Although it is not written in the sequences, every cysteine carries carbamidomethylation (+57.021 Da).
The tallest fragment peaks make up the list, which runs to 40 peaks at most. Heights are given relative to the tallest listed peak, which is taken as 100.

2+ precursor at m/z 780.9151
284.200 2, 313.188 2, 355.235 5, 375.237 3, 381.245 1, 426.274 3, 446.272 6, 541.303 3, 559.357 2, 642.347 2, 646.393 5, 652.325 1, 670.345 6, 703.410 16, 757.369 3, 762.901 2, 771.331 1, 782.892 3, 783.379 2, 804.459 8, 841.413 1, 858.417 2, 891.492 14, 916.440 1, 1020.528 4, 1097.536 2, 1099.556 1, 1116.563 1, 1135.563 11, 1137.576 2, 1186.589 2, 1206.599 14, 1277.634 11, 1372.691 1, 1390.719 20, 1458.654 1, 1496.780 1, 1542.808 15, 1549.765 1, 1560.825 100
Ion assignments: 375.237 = y2, 446.272 = y3, 559.357 = y4, 646.393 = y5, 703.410 = y6, 804.459 = y7, 891.492 = y8, 1020.528 = y9, 1135.563 = y10, 1206.599 = y11, 1277.634 = y12, 1390.719 = y13, 284.200 = b3, 355.235 = b4, 426.274 = b5, 541.303 = b6, 670.345 = b7, 757.369 = b8, 858.417 = b9, 1186.589 = b13, 1372.691 = y13-H2O, 652.325 = b7-H2O, 1097.536 = b12-H2O, 642.347 = a7, 1560.825 = parent
First choice: GILAADESTGSIAK[Lactyl]R [favoured]

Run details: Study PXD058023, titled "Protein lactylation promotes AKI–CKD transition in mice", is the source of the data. This one is from Mus musculus. Recorded for this sample: material: kidney. Protein cleavage by trypsin. MS used: timsTOF Pro. Fragment m/z values are singly charged equivalents where a charge could be assigned, and as recorded otherwise.